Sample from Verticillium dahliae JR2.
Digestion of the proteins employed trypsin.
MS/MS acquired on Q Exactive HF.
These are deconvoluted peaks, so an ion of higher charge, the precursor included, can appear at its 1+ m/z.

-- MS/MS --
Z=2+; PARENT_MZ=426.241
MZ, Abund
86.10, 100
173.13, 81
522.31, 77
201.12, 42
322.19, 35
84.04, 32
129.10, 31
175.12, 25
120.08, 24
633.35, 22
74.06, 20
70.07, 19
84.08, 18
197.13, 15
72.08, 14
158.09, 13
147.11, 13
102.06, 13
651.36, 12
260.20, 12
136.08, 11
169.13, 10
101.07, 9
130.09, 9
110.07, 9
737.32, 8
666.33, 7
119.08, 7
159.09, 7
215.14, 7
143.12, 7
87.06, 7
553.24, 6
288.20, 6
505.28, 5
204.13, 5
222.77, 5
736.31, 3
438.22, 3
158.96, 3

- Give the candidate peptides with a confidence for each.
  SLEPHLR
Conf.: 95%

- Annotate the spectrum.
  immonium L/I 86.10
a(2) 173.13
y(4) 522.31
b(2) 201.12
immonium E-H2O 84.04
y(1) 175.12
y(5)-H2O 633.35
immonium P 70.07
y(1)-NH3 158.09
immonium E 102.06
immonium H 110.07
y(2) 288.20

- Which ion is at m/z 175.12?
  m/z 175.12 is y(1): the last residue (R), charge 1+.